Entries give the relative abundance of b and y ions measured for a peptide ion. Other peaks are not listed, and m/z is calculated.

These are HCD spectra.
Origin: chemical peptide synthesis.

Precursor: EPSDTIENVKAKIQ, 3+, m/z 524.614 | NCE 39
147.076; 999 y1
227.103; 33 b2
260.160; 491 y2
294.197; 65 y5++
343.732; 49 y6++
388.255; 360 y3
400.753; 180 y7++
459.293; 573 y4
465.274; 344 y8++
521.816; 229 y9++
572.340; 147 y10++
587.388; 688 y5
629.854; 65 y11++
643.293; 33 b6
673.370; 65 y12++
686.456; 180 y6
800.499; 213 y7
929.541; 279 y8
1042.625; 49 y9

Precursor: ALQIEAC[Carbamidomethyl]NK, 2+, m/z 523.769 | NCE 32
147.113; 50 y1
185.128; 460 b2
261.156; 210 y2
311.137; 20 y5++
313.187; 440 b3
421.186; 340 y3
426.271; 20 b4
431.708; 40 y7++
492.223; 599 y4
555.314; 10 b5
621.266; 879 y5
734.350; 999 y6
862.409; 430 y7

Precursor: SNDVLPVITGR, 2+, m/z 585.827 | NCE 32
175.119; 10 y1
202.082; 100 b2
232.140; 10 y2
317.109; 420 b3
321.700; 30 y6++
333.188; 30 y3
378.242; 10 y7++
416.178; 140 b4
446.272; 30 y4
529.262; 30 b5
545.341; 20 y5
642.393; 999 y6
755.477; 360 y7
854.546; 100 y8
969.573; 120 y9

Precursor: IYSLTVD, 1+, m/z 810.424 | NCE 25
277.155; 400 b2
334.161; 280 y3
364.187; 579 b3
477.271; 360 b4
534.277; 500 y5
578.318; 899 b5
677.387; 999 b6

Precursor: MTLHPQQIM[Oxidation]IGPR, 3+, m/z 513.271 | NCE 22
175.119; 10 y1
221.642; 20 y4++
233.095; 110 b2
272.172; 30 y2
295.160; 90 y5++
329.193; 230 y3
351.702; 100 y6++
354.679; 30 b6++
415.731; 20 y7++
418.708; 250 b7++
442.277; 350 y4
475.250; 210 b8++
483.238; 130 b4
528.287; 330 y9++
548.768; 270 b9++
589.313; 430 y5
596.816; 80 y10++
605.310; 20 b10++
653.358; 430 y11++
702.397; 120 y6
703.882; 999 y12++
708.350; 60 b6
830.455; 40 y7
836.408; 250 b7
949.492; 80 b8
1055.567; 80 y9
1096.528; 50 b9

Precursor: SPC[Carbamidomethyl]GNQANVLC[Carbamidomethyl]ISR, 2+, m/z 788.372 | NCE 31
175.119; 200 y1
185.092; 160 b2
262.151; 320 y2
345.123; 210 b3
375.235; 210 y3
402.144; 90 b4
516.187; 160 b5
535.266; 589 y4
644.246; 160 b6
648.350; 559 y5
696.330; 60 y12++
744.856; 470 y13++
747.418; 250 y6
829.326; 60 b8
861.461; 659 y7
928.394; 60 b9
932.498; 999 y8
1041.478; 40 b10
1060.557; 490 y9
1174.600; 290 y10
1231.621; 959 y11
1391.652; 629 y12

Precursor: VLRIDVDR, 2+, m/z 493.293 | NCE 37
175.119; 999 y1
213.160; 110 b2
290.146; 30 y2
369.261; 150 b3
387.217; 70 y6++
389.214; 440 y3
443.759; 60 y7++
482.345; 20 b4
504.241; 160 y4
597.372; 599 b5
617.325; 280 y5
696.440; 90 b6
811.467; 400 b7

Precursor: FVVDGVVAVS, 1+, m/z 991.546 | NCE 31
205.118; 70 y2
247.144; 450 b2
346.213; 220 b3
461.239; 190 b4
518.261; 999 b5
617.329; 869 b6
716.398; 280 b7
787.435; 420 b8

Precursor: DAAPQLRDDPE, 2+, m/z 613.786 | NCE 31
148.060; 80 y1
187.071; 509 b2
245.113; 440 y2
258.108; 140 b3
360.140; 20 y3
485.235; 999 y8++
520.754; 100 y9++
596.304; 30 b6
631.268; 50 y5
744.352; 110 y6
867.432; 30 b8
872.411; 90 y7
969.464; 559 y8
982.459; 160 b9
1040.501; 50 y9

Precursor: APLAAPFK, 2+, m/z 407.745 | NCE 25
147.113; 30 y1
169.097; 160 b2
282.181; 60 b3
294.181; 20 y2
323.700; 10 y6++
353.218; 50 b4
372.226; 999 y7++
391.234; 150 y3
424.255; 20 b5
462.271; 100 y4
533.308; 320 y5
646.392; 440 y6
743.445; 80 y7